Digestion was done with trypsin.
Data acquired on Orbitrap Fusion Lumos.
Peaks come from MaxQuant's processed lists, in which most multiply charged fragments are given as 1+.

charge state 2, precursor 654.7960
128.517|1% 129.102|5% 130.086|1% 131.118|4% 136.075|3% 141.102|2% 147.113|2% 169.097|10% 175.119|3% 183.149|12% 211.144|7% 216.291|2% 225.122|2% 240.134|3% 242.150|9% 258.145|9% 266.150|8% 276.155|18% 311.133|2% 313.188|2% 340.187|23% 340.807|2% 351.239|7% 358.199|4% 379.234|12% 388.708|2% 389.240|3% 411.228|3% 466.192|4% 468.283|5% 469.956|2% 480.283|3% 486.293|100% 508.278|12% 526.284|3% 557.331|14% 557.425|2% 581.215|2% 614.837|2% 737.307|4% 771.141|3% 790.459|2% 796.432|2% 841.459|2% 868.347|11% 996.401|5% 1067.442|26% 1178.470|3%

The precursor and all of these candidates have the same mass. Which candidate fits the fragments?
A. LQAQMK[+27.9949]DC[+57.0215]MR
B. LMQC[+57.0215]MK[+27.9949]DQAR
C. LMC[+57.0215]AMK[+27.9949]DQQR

It's A: LQAQMK[+27.9949]DC[+57.0215]MR. b and y ions that find a matching peak: 9 for A, 1 for B and 1 for C.

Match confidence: strong
Peak annotations: 175.119 y1, 225.122 b2-NH3, 242.150 b2, 313.188 b3, 466.192 y3, 581.215 y4, 737.307 y5, 868.347 y6, 996.401 y7, 1067.442 y8, 1178.470 y9-NH3